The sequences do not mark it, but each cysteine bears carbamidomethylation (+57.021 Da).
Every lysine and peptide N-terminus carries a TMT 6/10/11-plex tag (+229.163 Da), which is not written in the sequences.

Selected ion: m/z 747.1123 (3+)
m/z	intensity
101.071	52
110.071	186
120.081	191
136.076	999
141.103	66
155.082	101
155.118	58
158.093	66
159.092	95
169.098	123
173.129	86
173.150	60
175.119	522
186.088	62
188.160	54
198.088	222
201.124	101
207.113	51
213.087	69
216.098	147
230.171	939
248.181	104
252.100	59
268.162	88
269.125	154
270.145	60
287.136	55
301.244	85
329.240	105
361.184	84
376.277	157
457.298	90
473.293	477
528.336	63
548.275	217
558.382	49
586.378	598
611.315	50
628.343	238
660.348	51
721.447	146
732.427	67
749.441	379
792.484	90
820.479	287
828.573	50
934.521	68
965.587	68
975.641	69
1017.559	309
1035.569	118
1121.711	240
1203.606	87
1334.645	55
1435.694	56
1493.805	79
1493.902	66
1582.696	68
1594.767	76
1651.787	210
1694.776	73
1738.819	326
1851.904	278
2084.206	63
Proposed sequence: VQAFGWSLPQKYK (prob. 99%)
Modifications: only the fixed ones
Chemical formula: C99[13C]12H170N21[15N]3O24
Calculated monoisotopic mass: 2238.3133 Da
Mass error: +0.8 ppm
Matched intensity: 30%
Bond coverage: 6 of 12
Protein: C-Jun-amino-terminal kinase-interacting protein 4 (SPAG9, O60271)
Precursor neutral mass: 2238.315 Da
Explained peaks: {"imm. Q": 101.071, "imm. F": 120.081, "imm. Y": 136.076, "imm. W": 159.092, "cleaved tag": 230.171, "a1": 301.244, "b1": 329.240, "y1": 376.277, "b2": 457.298, "b3": 528.336, "b5": 732.427, "y5": 1121.711}

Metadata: Sample organism: Homo sapiens. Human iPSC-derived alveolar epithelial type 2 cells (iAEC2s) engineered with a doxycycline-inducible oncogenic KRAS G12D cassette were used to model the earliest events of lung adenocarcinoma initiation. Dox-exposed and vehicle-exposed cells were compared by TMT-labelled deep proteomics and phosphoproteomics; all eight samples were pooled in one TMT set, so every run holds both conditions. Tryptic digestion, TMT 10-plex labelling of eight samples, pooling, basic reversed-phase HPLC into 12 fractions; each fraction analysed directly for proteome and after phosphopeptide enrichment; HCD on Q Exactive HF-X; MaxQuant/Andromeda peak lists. For digestion, trypsin was used. These spectra were measured on Q Exactive HF-X. Multiply charged fragments may be listed at their singly charged m/z, since the data were charge-deconvoluted.